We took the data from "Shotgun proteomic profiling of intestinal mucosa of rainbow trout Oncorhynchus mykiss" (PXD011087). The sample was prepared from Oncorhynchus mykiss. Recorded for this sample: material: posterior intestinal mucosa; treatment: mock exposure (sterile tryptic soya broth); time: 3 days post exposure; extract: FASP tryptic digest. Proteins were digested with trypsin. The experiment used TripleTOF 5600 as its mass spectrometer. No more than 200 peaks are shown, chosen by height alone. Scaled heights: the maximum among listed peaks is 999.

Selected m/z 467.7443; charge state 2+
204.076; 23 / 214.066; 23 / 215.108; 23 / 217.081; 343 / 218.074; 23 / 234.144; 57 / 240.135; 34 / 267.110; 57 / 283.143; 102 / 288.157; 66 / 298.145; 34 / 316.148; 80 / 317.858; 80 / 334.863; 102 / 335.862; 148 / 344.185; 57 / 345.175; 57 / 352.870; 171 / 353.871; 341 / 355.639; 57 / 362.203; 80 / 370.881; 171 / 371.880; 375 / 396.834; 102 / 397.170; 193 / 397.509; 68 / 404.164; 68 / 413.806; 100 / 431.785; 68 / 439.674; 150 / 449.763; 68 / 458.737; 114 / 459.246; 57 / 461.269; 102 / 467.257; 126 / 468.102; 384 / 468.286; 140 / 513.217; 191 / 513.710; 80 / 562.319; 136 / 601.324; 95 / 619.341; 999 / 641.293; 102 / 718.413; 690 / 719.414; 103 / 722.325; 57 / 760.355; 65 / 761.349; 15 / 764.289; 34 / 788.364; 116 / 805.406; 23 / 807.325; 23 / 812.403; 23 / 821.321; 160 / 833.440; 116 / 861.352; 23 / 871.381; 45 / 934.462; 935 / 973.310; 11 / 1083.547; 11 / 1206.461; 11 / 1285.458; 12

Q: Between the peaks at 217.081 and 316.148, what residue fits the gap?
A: Taking the difference yields 99.067, in agreement with valine (V), residue mass 99.068.

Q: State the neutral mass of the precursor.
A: 933.474 Da, calculated as (m/z − 1.00728) × 2.

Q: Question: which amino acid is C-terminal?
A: It is lysine (K).

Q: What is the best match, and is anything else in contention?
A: TDVGTVQSK
Confidence in the match: 0.99

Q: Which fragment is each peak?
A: {"234.14": "y2", "362.20": "y3", "461.27": "y4", "562.32": "y5", "619.34": "y6", "718.41": "y7", "833.44": "y8", "217.08": "b2", "316.15": "b3", "788.36": "b8", "345.18": "y3-NH3", "601.32": "y6-H2O", "298.15": "b3-H2O", "288.16": "a3", "458.74": "precursor-H2O^2", "719.41": "y7 iso1"}

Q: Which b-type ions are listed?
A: b2, b3 and b8.

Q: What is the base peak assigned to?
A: m/z 619.341, ion y6, the last 6 residues (GTVQSK), charge 1+.

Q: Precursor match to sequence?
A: By calculation the m/z is 467.7456, which means an error of -2.9 ppm.

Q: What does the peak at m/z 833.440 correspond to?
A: At m/z 833.440: y8, corresponding to the last 8 residues (DVGTVQSK), charge 1+.